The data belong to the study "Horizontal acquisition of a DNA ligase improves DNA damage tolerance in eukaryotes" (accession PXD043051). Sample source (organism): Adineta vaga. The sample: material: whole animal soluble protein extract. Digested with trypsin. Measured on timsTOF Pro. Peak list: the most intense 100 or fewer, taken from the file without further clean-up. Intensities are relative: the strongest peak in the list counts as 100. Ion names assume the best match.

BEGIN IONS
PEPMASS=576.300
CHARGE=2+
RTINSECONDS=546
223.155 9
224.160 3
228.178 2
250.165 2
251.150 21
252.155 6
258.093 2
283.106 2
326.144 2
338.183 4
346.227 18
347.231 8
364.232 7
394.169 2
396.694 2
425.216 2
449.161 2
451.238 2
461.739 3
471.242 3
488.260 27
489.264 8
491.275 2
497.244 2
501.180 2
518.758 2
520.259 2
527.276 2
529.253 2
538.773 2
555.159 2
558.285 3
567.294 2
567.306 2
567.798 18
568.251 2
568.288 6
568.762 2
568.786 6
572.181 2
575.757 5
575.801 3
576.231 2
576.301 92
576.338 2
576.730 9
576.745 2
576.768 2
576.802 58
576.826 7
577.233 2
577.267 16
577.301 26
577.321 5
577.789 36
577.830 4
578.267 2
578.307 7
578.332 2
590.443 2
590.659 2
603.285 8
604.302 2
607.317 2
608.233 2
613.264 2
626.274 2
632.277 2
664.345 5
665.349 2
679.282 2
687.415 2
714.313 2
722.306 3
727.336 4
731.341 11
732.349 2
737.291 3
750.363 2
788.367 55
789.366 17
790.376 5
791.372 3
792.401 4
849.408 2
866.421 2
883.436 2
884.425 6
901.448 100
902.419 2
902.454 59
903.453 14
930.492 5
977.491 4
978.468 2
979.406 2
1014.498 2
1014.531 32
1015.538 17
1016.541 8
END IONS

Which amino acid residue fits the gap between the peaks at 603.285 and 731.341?
gap=128.056; residue=glutamine (Q); residue mass=128.059

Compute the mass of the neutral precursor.
1150.585 Da, from (m/z − 1.00728) × 2.

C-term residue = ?
That is arginine (R).

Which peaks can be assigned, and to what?
y5 488.260
y6 603.285
y7 731.341
y8 788.367
y9 901.448
y10 1014.531
b2 251.150
b3 364.232
b6 664.345
b8 792.401
b9 849.408
b9²⁺ 425.216
b10 977.491
y7-NH3 714.313
y9-H2O 883.436
y9-NH3 884.425
b3-H2O 346.227
a2 223.155
precursor-H2O²⁺ 567.294
precursor²⁺ 576.301
a2 M+1 224.160
b2 M+1 252.155
b3-H2O M+1 347.231
y5 M+1 489.264
b6 M+1 665.349
y7 M+1 732.349
y8 M+1 789.366
y9 M+1 902.454
y9 M+2 903.453
y10 M+1 1015.538
y10 M+2 1016.541

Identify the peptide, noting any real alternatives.
1. HLLGQDGAGQR 0.99

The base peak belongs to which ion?
At m/z 901.448: y9, corresponding to the last 9 residues (LGQDGAGQR), charge 1+.

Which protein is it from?
Transposase Tc1-like domain-containing protein (EDS130_LOCUS20431, A0A814PRH3, Adineta ricciae), residues 23 to 33 (shared; other genes: 1).